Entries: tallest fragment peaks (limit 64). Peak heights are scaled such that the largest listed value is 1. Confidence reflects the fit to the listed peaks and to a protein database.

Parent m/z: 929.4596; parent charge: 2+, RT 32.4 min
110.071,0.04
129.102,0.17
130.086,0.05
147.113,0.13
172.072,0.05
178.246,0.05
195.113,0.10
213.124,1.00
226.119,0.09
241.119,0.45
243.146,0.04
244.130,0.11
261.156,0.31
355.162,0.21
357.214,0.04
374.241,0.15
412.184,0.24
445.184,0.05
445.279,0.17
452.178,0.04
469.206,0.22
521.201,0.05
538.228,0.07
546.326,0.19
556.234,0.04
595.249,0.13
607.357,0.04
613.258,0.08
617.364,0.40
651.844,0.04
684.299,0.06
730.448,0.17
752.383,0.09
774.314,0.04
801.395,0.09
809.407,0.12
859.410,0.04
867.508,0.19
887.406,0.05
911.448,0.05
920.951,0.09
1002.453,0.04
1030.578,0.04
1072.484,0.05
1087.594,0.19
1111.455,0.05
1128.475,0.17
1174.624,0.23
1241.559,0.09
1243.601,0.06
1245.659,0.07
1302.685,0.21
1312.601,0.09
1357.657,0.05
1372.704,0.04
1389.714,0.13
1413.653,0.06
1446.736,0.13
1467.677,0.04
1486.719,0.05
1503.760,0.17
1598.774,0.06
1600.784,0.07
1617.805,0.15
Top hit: (+26.02)-DVNGGSGASGYHIATALNK
Confidence: probable
Other possibilities: nothing close
Theoretical neutral mass: 1856.9017 Da
Explained intensity: 87%
Observed mass: 1856.905 Da
Annotated peaks:
mz,ion
110.07,H immonium
129.10,y1-H2O
130.09,y1-NH3
147.11,y1
172.07,int NG
213.12,a2
241.12,b2
243.15,y2-H2O
244.13,y2-NH3
261.16,y2
355.16,b3
357.21,y3-NH3
374.24,y3
412.18,b4
445.18,int SGYH
445.28,y4
452.18,b5-NH3
469.21,b5
538.23,b6-H2O
546.33,y5
556.23,b6
595.25,b7-H2O
613.26,b7
617.36,y6
651.84,y13²⁺
684.30,b8
730.45,y7
752.38,y16²⁺
809.41,y17²⁺
867.51,y8
920.95,prec-NH3²⁺
1030.58,y9
1087.59,y10
1111.46,b12-NH3
1128.48,b12
1174.62,y11
1241.56,b13
1245.66,y12
1302.69,y13
1312.60,b14
1389.71,y14
1413.65,b15
1446.74,y15
1503.76,y16
1600.78,y17-NH3
1617.81,y17

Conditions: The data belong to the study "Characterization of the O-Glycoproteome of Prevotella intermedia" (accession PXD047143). Biological source: Prevotella intermedia ATCC 25611 = DSM 20706. Sample conditions: strain: ATCC 25611. Proteins were digested with trypsin. Acquisition was done on Orbitrap Fusion Lumos.